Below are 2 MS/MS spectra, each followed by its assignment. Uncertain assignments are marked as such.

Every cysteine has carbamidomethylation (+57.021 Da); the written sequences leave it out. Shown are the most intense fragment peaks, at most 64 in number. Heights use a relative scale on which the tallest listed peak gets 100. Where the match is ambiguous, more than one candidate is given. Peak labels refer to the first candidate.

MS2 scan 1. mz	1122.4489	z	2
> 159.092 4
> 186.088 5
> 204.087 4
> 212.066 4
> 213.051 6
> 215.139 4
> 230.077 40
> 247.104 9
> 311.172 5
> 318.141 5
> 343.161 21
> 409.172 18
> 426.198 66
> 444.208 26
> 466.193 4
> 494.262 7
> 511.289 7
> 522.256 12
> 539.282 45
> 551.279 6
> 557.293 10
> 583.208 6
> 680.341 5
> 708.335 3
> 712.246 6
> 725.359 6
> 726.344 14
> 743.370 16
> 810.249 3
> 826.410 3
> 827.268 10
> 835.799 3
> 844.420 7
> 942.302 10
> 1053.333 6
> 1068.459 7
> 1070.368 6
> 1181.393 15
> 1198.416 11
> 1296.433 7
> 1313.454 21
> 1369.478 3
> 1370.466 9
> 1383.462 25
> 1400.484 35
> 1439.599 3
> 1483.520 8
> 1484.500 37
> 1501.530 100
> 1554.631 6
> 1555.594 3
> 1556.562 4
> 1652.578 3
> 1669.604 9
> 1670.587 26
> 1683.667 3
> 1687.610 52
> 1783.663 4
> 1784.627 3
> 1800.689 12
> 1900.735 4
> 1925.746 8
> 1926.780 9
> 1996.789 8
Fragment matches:
- Imm-W, 159.09
- int(AN), 186.09
- b2-H2O, 212.07
- b2-NH3, 213.05
- int(LT), 215.14
- b2, 230.08
- y2, 247.10
- y3, 318.14
- b3, 343.16
- b4-H2O, 426.20
- b4, 444.21
- b5-H2O, 539.28
- b5, 557.29
- y6, 583.21
- y7, 712.25
- b6-H2O, 725.36
- b6-NH3, 726.34
- b6, 743.37
- y8-NH3, 810.25
- b7-H2O, 826.41
- b7, 844.42
- y9, 942.30
- y10-NH3, 1053.33
- y10, 1070.37
- y11-NH3, 1181.39
- y11, 1198.42
- y12-NH3, 1296.43
- y12, 1313.45
- y13-NH3, 1383.46
- y13, 1400.48
- y14-H2O, 1483.52
- y14-NH3, 1484.50
- y14, 1501.53
- y15-H2O, 1669.60
- y15-NH3, 1670.59
- y15, 1687.61
- y16-NH3, 1783.66
- y16, 1800.69
Best candidate: DNLTLWTSDQQDDEGGEANN plus a sodium ion in place of a proton (+21.982 Da), site not determined
How sure: fairly confident, 90%
Observed mass: 2242.883 Da

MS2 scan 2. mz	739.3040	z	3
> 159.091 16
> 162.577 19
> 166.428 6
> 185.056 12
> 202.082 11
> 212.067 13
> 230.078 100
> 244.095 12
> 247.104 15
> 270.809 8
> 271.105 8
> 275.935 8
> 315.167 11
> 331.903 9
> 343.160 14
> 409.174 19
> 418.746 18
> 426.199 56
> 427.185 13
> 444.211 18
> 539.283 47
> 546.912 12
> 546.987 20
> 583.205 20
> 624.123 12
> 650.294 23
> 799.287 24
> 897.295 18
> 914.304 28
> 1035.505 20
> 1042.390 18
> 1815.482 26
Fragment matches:
- Imm-W, 159.09
- a2, 202.08
- b2-H2O, 212.07
- b2, 230.08
- int(DQ), 244.10
- y2, 247.10
- a3, 315.17
- b3, 343.16
- b4-H2O, 426.20
- b4-NH3, 427.19
- b4, 444.21
- b5-H2O, 539.28
- y6, 583.21
- y8, 799.29
- y9-NH3, 897.30
- y9, 914.30
Best candidate: DNLTLWTSDQQDSEAGDANN + a sodium ion in place of a proton (+21.982 Da) (site open)
How sure: tentative, 40%
Observed mass: 2214.890 Da

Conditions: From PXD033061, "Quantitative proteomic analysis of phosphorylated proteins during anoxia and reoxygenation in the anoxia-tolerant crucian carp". Origin (species): Carassius carassius. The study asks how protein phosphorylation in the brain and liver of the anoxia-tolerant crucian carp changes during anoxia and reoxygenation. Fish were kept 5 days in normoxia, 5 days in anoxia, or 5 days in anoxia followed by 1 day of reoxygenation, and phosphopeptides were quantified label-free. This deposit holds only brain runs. Sample conditions: material: brain; extract: phosphopeptides (TiO2 enrichment). Protein digestion was performed with trypsin. Acquired on Q Exactive.